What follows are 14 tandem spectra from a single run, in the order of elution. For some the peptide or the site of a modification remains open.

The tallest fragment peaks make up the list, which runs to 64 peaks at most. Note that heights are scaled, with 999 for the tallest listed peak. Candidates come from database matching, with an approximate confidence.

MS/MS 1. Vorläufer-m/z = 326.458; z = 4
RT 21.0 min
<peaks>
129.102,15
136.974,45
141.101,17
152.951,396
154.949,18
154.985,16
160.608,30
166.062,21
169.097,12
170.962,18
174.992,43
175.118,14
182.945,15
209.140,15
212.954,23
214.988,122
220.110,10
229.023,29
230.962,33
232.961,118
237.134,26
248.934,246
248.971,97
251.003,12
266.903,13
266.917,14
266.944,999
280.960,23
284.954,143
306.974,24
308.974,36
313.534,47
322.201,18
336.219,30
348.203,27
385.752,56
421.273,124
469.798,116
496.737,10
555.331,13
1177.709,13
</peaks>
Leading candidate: KVHPAVVIRQR
Probability: 0.90
Modified residues: none
Calculated monoisotopic mass: 1301.8044 Da
From protein: Large ribosomal subunit protein uL14 (RPL23, P62829)
Organism: Homo sapiens
Precursor neutral mass: 1301.803 Da
Ion assignments: 175.118 -> y1 | 313.534 -> y8+++ | 322.201 -> p-NH3++++ | 336.219 -> y5++ | 348.203 -> b3-NH3 | 385.752 -> y6++ | 421.273 -> y7++ | 469.798 -> y8++ | 555.331 -> y4-NH3

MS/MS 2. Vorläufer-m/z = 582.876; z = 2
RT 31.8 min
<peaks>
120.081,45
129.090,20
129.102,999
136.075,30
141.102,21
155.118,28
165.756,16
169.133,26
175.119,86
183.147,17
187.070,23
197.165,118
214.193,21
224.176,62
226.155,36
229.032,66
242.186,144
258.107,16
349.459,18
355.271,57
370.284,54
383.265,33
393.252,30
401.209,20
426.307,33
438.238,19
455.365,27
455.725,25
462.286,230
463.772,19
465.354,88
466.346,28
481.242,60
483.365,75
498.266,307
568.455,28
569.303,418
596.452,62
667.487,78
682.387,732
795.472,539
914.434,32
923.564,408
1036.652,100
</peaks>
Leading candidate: KIKIIAPPER
Probability: 0.99
Modified residues: none
Calculated monoisotopic mass: 1163.7390 Da
Precursor neutral mass: 1163.737 Da
Ion assignments: 175.119 -> y1 | 214.193 -> a2 | 224.176 -> b2-H2O | 242.186 -> b2 | 355.271 -> int(IKI) | 370.284 -> b3 | 401.209 -> y3 | 426.307 -> int(KIIA) | 462.286 -> y8++ | 465.354 -> b4-H2O | 481.242 -> y4-NH3 | 483.365 -> b4 | 498.266 -> y4 | 568.455 -> a5 | 569.303 -> y5 | 596.452 -> b5 | 667.487 -> b6 | 682.387 -> y6 | 795.472 -> y7 | 923.564 -> y8 | 1036.652 -> y9

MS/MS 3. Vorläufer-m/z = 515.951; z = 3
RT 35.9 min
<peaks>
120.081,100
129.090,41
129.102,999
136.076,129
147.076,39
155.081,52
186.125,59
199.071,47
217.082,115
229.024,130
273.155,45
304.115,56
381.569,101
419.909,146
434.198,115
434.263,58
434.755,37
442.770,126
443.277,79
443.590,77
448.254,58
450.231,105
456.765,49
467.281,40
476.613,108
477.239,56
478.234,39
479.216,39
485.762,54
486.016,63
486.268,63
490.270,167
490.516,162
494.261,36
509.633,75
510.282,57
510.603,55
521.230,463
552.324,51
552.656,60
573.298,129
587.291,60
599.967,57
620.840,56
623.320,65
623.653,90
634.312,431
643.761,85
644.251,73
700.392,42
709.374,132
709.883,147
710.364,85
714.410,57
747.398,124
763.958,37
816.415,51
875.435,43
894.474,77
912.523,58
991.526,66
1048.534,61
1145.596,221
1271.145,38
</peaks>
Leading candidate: KSGKPGPFLLSGSRD
Probability: 0.99
Modified residues: none
Calculated monoisotopic mass: 1544.8311 Da
From protein: Platelet-activating factor acetylhydrolase IB subunit beta (PAFAH1B1, P43034)
Organism: Homo sapiens
Precursor neutral mass: 1544.831 Da
Ion assignments: 120.081 -> F immonium | 273.155 -> b3 | 434.198 -> y4 | 448.254 -> b9-NH3++ | 456.765 -> b9++ | 510.282 -> p-NH3+++ | 521.230 -> y5 | 573.298 -> y11++ | 634.312 -> y6 | 709.374 -> y14++ | 747.398 -> y7 | 894.474 -> y8 | 912.523 -> b9 | 991.526 -> y9 | 1048.534 -> y10 | 1145.596 -> y11

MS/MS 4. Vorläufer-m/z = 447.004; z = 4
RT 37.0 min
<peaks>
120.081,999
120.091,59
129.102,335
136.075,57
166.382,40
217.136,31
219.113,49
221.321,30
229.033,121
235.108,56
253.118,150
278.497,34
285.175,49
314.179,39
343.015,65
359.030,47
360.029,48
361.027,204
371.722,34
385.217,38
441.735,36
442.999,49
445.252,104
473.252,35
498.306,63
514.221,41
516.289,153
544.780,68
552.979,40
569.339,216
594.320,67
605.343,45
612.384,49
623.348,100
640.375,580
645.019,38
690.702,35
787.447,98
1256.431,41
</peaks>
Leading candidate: KGLNGKVSDLEKAAAQR
Probability: 0.90
Modified residues: none
Calculated monoisotopic mass: 1783.9904 Da
From protein: Spectrin alpha chain, non-erythrocytic 1 (SPTAN1, Q13813)
Organism: Homo sapiens
Precursor neutral mass: 1783.987 Da
Ion assignments: 314.179 -> y6-NH3++ | 441.735 -> b9-NH3++ | 445.252 -> y4 | 516.289 -> y5 | 544.780 -> y10++ | 552.979 -> y16+++ | 594.320 -> y11++

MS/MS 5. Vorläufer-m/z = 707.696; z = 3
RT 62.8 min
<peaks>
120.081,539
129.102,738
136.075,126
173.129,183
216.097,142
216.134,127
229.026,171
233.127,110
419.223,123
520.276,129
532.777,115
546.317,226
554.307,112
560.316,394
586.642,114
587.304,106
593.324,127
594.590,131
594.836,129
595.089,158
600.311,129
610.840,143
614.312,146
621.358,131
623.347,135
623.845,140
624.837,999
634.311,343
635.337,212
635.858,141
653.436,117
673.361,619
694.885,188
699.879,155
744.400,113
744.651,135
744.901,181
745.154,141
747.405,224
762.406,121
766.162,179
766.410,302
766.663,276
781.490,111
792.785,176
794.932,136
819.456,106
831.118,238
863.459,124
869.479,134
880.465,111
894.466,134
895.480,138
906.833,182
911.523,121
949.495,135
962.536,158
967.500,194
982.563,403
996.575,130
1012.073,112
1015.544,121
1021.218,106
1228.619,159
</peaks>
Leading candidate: KFDRGYISPYFINTSKGQ
Probability: 0.90
Modified residues: none
Calculated monoisotopic mass: 2120.0691 Da
From protein: 60 kDa heat shock protein, mitochondrial (HSPD1, P10809)
Organism: Homo sapiens
Precursor neutral mass: 2120.066 Da
Ion assignments: 120.081 -> F immonium | 136.075 -> Y immonium | 419.223 -> y4 | 520.276 -> y5 | 532.777 -> b9++ | 587.304 -> b5-NH3 | 614.312 -> b10++ | 634.311 -> y6 | 744.400 -> b12++ | 744.901 -> b12++ M+1 | 747.405 -> y7 | 880.465 -> b7 | 894.466 -> y8 | 949.495 -> b8-H2O | 967.500 -> b8

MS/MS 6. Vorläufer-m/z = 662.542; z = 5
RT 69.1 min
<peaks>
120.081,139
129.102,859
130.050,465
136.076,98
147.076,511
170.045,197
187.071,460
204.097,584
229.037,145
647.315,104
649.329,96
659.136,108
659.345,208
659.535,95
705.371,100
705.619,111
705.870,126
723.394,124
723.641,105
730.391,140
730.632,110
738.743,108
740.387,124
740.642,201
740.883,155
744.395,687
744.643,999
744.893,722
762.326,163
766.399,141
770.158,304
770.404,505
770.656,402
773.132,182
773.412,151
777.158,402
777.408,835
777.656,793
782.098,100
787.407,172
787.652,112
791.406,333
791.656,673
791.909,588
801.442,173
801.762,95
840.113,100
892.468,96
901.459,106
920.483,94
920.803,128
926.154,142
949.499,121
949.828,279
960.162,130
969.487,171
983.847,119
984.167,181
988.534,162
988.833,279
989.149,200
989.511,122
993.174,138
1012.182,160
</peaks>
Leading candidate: KAGFAGDDAPRAVFPSIVGRPRHQGVMVGMGQ
Probability: 0.60
Precursor neutral mass: 3307.674 Da
Ion assignments: 120.081 -> b3-H2O++ | 130.050 -> y1-NH3 | 147.076 -> y1 | 187.071 -> y2-NH3 | 204.097 -> y2 | 647.315 -> b7 | 659.136 -> p-NH3^5 | 801.762 -> b23+++

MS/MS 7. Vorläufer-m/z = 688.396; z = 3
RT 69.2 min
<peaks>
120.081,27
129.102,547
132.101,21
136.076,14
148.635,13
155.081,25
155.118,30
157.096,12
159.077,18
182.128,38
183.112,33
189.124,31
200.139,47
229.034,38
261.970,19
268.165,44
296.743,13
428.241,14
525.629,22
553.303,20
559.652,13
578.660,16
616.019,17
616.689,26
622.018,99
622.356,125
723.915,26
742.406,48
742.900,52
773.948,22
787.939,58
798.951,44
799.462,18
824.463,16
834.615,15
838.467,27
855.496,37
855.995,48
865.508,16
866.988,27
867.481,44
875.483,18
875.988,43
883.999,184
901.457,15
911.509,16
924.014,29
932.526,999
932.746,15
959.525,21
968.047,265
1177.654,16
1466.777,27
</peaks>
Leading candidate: KAPGIIPRISVREPMQTGI
Probability: 0.90
Modified residues: none
Calculated monoisotopic mass: 2062.1721 Da
From protein: ATP synthase F(1) complex subunit alpha, mitochondrial (ATP5F1A, P25705)
Organism: Homo sapiens
Precursor neutral mass: 2062.166 Da
Ion assignments: 132.101 -> y1 | 155.081 -> int(PG) | 159.077 -> int(TG) | 182.128 -> b2-H2O | 183.112 -> b2-NH3 | 189.124 -> y2 | 200.139 -> b2 | 268.165 -> int(PGI) | 622.018 -> y17+++ | 622.356 -> y17+++ M+1 | 742.406 -> y13++ | 798.951 -> y14++ | 855.496 -> y15++ | 855.995 -> y15++ M+1 | 875.483 -> y16-NH3++ | 883.999 -> y16++ | 924.014 -> y17-NH3++ | 932.526 -> y17++ | 959.525 -> y18-NH3++ | 968.047 -> y18++ | 1466.777 -> y13-NH3

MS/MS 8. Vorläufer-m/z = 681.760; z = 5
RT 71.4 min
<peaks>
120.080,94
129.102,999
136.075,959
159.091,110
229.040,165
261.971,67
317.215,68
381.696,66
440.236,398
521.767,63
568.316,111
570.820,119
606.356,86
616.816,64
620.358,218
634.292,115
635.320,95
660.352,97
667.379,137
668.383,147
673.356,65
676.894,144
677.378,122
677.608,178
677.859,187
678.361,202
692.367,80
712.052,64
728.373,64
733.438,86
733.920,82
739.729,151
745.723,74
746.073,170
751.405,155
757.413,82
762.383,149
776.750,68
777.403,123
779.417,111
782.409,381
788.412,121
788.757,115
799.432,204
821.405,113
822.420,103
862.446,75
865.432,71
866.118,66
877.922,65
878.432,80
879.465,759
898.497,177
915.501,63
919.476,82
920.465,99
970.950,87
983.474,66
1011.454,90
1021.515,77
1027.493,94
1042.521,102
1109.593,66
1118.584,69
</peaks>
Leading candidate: KLGVTANDVKNVIIWGNHSSTQYPDVNHAKV
Probability: 0.90
Modified residues: none
Calculated monoisotopic mass: 3403.7637 Da
From protein: Malate dehydrogenase, cytoplasmic (MDH1, P40925)
Organism: Homo sapiens
Precursor neutral mass: 3403.764 Da
Ion assignments: 136.075 -> Y immonium | 159.091 -> W immonium | 317.215 -> y3 | 440.236 -> y8++ | 521.767 -> y9++ | 568.316 -> y5 | 570.820 -> b11++ | 620.358 -> b12++ | 634.292 -> int(PDVNHA) | 667.379 -> y6 | 668.383 -> b13-NH3++ | 676.894 -> b13++ | 678.361 -> p-NH3^5 | 712.052 -> b20+++ | 733.438 -> b14++ | 745.723 -> b21+++ | 782.409 -> y7 | 788.412 -> b22+++ | 799.432 -> b8 | 862.446 -> y8-NH3 | 879.465 -> y8 | 898.497 -> b9 | 1042.521 -> y9 | 1109.593 -> b21-NH3++

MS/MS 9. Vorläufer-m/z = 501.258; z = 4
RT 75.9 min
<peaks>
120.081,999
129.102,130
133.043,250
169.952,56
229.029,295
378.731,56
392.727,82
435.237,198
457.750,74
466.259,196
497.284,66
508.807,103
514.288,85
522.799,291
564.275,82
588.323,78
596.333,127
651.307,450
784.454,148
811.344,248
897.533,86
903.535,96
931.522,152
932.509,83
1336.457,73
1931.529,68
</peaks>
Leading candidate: KRPPSAFFLFC(cam)SEYRP
Probability: 0.90
Modified residues: carbamidomethylation on C11
Calculated monoisotopic mass: 2000.9931 Da
From protein: High mobility group protein B1 (HMGB1, P09429)
Organism: Homo sapiens
Precursor neutral mass: 2001.003 Da
Ion assignments: 120.081 -> F immonium | 133.043 -> C(cam) immonium | 392.727 -> b7++ | 435.237 -> y3 | 457.750 -> b8-NH3++ | 466.259 -> b8++ | 514.288 -> b9-NH3++ | 522.799 -> b9++ | 564.275 -> y4 | 596.333 -> b10++ | 651.307 -> y5 | 784.454 -> b7 | 811.344 -> y6 | 931.522 -> b8

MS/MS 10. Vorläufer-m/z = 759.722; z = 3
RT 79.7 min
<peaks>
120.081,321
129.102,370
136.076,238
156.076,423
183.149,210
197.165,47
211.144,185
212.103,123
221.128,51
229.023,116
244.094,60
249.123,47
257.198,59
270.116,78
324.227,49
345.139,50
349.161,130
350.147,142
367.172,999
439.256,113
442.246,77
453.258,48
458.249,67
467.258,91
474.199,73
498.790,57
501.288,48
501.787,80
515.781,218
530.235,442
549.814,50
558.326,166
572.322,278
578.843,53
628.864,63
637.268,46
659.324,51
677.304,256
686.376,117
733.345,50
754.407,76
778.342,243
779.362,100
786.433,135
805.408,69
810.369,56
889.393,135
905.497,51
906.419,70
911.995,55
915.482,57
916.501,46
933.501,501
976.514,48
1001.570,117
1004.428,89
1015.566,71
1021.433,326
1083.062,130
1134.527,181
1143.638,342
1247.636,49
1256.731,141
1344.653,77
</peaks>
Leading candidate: KKLGTEEFPLIDQTFYPNH
Probability: 0.99
Modified residues: none
Calculated monoisotopic mass: 2276.1477 Da
From protein: Synapsin-1 (SYN1, P17600)
Organism: Homo sapiens
Precursor neutral mass: 2276.144 Da
Ion assignments: 120.081 -> F immonium | 129.102 -> b2++ | 136.076 -> Y immonium | 156.076 -> y1 | 183.149 -> int(PL-CO) | 211.144 -> int(PL) | 212.103 -> int(PN) | 221.128 -> int(TF-CO) | 244.094 -> int(DQ) | 249.123 -> int(TF) | 257.198 -> b2 | 270.116 -> y2 | 324.227 -> int(PLI) | 345.139 -> int(DQT) | 349.161 -> y3-H2O | 350.147 -> y3-NH3 | 367.172 -> y3 | 439.256 -> int(PLID) | 458.249 -> b8-H2O++ | 467.258 -> b8++ | 515.781 -> b9++ | 530.235 -> y4 | 572.322 -> b10++ | 628.864 -> b11++ | 677.304 -> y5 | 686.376 -> b12++ | 786.433 -> b7 | 915.482 -> b8-H2O | 933.501 -> b8 | 1021.433 -> y8 | 1134.527 -> y9 | 1143.638 -> b10 | 1256.731 -> b11 | 1344.653 -> y11

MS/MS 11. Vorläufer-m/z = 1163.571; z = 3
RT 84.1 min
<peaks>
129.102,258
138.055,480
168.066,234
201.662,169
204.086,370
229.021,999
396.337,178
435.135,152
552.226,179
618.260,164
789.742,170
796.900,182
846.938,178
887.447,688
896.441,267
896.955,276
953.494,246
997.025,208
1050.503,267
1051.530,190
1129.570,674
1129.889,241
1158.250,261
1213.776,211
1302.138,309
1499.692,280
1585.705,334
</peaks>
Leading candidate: KC(cam)DVDIRKDLYANTVLSGGTTMYPGIADRMQ
Probability: 0.60
Precursor neutral mass: 3487.691 Da
Ion assignments: 618.260 -> b5 | 846.938 -> b14++ | 887.447 -> b7 | 896.441 -> b15++ | 1050.503 -> y9

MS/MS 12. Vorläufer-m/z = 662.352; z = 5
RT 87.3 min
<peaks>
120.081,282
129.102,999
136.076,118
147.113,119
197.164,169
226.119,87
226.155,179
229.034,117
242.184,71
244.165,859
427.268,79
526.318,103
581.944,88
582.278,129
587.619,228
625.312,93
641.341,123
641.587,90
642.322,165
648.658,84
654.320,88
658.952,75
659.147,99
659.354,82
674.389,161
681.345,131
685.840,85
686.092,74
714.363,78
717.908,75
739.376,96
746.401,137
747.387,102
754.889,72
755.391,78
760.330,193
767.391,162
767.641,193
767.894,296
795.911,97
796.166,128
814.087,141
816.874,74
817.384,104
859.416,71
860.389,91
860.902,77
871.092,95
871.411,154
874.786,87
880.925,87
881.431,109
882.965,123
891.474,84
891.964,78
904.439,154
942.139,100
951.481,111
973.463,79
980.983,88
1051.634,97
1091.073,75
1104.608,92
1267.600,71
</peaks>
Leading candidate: KIIFEDDRC(cam)LAFHDISPQAPTHFLVIPK
Probability: 0.90
Modified residues: carbamidomethylation on C9
Calculated monoisotopic mass: 3306.7223 Da
From protein: Adenosine 5'-monophosphoramidase HINT1 (HINT1, P49773)
Organism: Homo sapiens
Precursor neutral mass: 3306.724 Da
Ion assignments: 120.081 -> F immonium | 129.102 -> y1-H2O | 147.113 -> y1 | 226.155 -> y2-H2O | 242.184 -> b2 | 244.165 -> y2 | 427.268 -> y7++ | 526.318 -> y9++ | 587.619 -> b14+++ | 625.312 -> b15+++ | 654.320 -> b16+++ | 658.952 -> p-NH3^5 | 659.147 -> p-NH3^5 M+1 | 674.389 -> y12++ | 681.345 -> b11++ | 717.908 -> y13++ | 746.401 -> b6 | 754.889 -> b12++ | 755.391 -> b12++ M+1 | 880.925 -> b14++ | 881.431 -> b14++ M+1 | 891.474 -> y16-H2O++ | 951.481 -> b24+++ | 980.983 -> b16++ | 1051.634 -> y9

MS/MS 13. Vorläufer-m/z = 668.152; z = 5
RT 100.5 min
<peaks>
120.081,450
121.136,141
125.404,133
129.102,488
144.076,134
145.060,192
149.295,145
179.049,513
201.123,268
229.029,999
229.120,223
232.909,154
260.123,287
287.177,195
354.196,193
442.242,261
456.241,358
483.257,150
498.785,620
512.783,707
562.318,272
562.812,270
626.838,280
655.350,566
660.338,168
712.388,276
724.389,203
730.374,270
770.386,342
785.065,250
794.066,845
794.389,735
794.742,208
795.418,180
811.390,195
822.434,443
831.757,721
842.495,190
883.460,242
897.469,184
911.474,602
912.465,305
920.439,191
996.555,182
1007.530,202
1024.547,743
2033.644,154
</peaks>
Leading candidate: KVIHDNFGIVEGLMTTVHAITATQKTVDGPSG
Probability: 0.90
Modified residues: none
Calculated monoisotopic mass: 3335.7184 Da
From protein: Glyceraldehyde-3-phosphate dehydrogenase (GAPDH, P04406)
Organism: Homo sapiens
Precursor neutral mass: 3335.724 Da
Ion assignments: 120.081 -> F immonium | 145.060 -> y2-H2O | 260.123 -> y3 | 354.196 -> b6++ | 456.241 -> b8++ | 512.783 -> b9++ | 562.318 -> b10++ | 626.838 -> b11++ | 655.350 -> b12++ | 883.460 -> y18-H2O++ | 911.474 -> b8 | 1007.530 -> b28+++ | 1024.547 -> b9

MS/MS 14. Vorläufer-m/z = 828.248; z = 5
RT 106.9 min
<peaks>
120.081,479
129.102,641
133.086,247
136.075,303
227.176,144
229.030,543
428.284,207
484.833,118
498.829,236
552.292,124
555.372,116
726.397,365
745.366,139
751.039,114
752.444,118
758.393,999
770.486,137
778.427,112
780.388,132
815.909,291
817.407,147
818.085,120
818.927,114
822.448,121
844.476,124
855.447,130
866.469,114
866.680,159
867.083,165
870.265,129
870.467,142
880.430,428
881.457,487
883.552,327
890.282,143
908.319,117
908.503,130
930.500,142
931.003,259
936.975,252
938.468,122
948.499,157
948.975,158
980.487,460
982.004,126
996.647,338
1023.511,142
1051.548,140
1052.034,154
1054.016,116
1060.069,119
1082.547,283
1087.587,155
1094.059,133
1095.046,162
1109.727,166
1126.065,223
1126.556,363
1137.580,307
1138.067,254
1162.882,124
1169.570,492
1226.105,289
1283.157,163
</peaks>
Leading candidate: KSVKDLVILLYETALLSSGFSLEDPQTHANRIYRM(ox)I
Probability: 0.90
Modified residues: oxidation on M35
Calculated monoisotopic mass: 4136.1980 Da
From protein: Heat shock protein HSP 90-alpha (HSP90AA1, P07900)
Organism: Homo sapiens
Precursor neutral mass: 4136.204 Da
Ion assignments: 120.081 -> F immonium | 136.075 -> Y immonium | 227.176 -> int(IL) | 498.829 -> b9++ | 555.372 -> b10++ | 726.397 -> y12-CH4SO++ | 751.039 -> y19+++ | 758.393 -> y12++ | 770.486 -> b7 | 815.909 -> y13++ | 855.447 -> y22+++ | 880.430 -> y14++ | 883.552 -> b8 | 936.975 -> y15++ | 980.487 -> y16++ | 996.647 -> b9 | 1054.016 -> y17++ | 1082.547 -> y18++ | 1094.059 -> y19-CH4SO++ | 1109.727 -> b10 | 1126.065 -> y19++ | 1169.570 -> y20++ | 1226.105 -> y21++

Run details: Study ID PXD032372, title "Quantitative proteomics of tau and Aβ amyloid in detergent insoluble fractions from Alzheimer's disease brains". The analysed material came from Homo sapiens. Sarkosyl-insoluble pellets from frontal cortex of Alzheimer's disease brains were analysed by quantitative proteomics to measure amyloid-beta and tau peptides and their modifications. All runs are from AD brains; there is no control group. Recorded for this sample: material: frontal cortex; clinical group: Alzheimer's disease. Proteins were subjected to digestion with Lys-N. Spectra were acquired by HCD fragmentation; the instrument was Orbitrap Eclipse.